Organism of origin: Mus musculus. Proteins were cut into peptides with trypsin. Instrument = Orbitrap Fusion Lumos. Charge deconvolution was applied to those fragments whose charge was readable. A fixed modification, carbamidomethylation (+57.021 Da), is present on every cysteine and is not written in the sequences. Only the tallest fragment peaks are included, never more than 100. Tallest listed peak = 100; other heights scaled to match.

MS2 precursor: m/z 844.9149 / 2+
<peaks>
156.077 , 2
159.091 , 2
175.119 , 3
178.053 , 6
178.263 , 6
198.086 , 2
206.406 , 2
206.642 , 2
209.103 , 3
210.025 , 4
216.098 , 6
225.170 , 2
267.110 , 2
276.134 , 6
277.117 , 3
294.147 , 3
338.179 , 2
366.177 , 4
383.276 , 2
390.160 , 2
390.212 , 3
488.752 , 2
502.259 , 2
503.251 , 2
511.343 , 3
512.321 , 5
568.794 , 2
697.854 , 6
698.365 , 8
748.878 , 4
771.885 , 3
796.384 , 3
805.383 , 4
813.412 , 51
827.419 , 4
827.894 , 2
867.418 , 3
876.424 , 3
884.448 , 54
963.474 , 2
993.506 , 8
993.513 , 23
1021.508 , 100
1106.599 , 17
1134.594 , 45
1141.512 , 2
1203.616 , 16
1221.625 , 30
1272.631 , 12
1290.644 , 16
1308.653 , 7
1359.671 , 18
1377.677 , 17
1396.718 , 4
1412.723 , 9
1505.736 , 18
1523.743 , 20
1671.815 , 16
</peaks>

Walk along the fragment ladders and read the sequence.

The precursor sits at m/z 844.9149 with charge 2+, so the neutral mass is 1687.815 Da.

The y ions, taken from the C-terminus, build up from water plus a proton (19.018):
y2 294.147: +275.129 = a gap that fits F + Q, or K + M(+15.99) (order open)
y? 805.383: +511.236 = an unresolved gap
y? 876.424: +71.041 = A
From the last y ion up to MH+: 812.40 = an unresolved gap

b ions read from the N-terminal end; the starting point is a proton (1.007):
b? 383.276: +382.269 = an unresolved gap
b? 512.321: +129.045 = E
b? 813.412: +301.091 = a gap that fits D + W (order open)
b? 884.448: +71.036 = A
b? 1021.508: +137.060 = H
b? 1134.594: +113.086 = L/I
b? 1221.625: +87.031 = S
b? 1308.653: +87.028 = S
b? 1523.743: +215.090 = a gap that fits N + T, or Q + S (order open)
From the last b ion to the whole peptide (MH+ - H2O): 147.07 = F

The complement of y 294.147 lies 87.03 from b 1308.653: S
The complement of y 294.147 lies 128.06 from b 1523.743: Q

These steps get as far as [382.269]E[301.091]AHLSSSQF, leaving the gaps open. L is written for L/I.

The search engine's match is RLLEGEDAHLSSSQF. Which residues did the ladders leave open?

382.269 = RLL (calculated 382.269)
301.091 = GED (calculated 301.091)
The peptide's calculated mass is 1687.817 Da.

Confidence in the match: 99%
Peak labels:
mz,ion
198.086,internal SQ-H2O
209.103,internal AH
216.098,internal SQ
276.134,y2-H2O
277.117,y2-NH3
294.147,y2
383.276,b3
390.160,internal SSSQ
512.321,b4
796.384,b7-NH3
805.383,y7
813.412,b7
867.418,b8-NH3
876.424,y8
884.448,b8
993.513,a9
1021.508,b9
1106.599,a10
1134.594,b10
1203.616,b11-H2O
1221.625,b11
1290.644,b12-H2O
1308.653,b12
1377.677,b13-H2O
1505.736,b14-H2O
1523.743,b14